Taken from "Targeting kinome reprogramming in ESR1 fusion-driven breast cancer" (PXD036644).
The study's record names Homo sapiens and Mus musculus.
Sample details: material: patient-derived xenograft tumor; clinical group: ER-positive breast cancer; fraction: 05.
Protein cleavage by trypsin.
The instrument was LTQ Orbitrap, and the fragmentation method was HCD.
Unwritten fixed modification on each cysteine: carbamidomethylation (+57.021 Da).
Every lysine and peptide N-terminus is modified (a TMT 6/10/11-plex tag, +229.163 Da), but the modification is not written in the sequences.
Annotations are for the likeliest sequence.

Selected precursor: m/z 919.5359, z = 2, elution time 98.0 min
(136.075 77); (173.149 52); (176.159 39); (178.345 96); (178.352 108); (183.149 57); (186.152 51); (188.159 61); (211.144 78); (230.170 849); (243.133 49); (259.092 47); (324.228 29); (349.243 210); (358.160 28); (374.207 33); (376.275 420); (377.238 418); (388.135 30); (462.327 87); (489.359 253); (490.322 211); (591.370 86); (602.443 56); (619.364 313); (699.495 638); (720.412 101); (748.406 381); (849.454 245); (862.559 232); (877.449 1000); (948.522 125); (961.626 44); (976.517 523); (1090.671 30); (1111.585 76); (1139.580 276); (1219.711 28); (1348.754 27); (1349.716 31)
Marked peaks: 136.075: imm Y; 183.149: internal PL-CO; 211.144: internal PL; 230.170: intact tag; 243.133: internal LE; 259.092: internal EE; 324.228: internal PLL; 349.243: a1; 358.160: internal EEV; 374.207: internal YPL; 376.275: y1; 377.238: b1; 388.135: internal EEE; 462.327: a2; 489.359: y2; 490.322: b2; 591.370: a3; 602.443: y3; 619.364: b3; 699.495: y4; 720.412: a4; 748.406: b4; 849.454: a5; 862.559: y5; 877.449: b5; 948.522: a6; 961.626: y6; 976.517: b6; 1090.671: y7; 1111.585: a7; 1139.580: b7; 1219.711: y8; 1348.754: y9; 1349.716: b9
Candidate sequences: {"FLEEEVYPLLK": 0.99}
PTMs: only the fixed ones | Monoisotopic mass: 1837.0643 Da | Precursor mass error: -3.8 ppm | Bond coverage: 10 of 10 | Source protein: Adenylosuccinate lyase (ADSL, P30566) | Location: 460-470 | Residues whose order the peaks leave open: none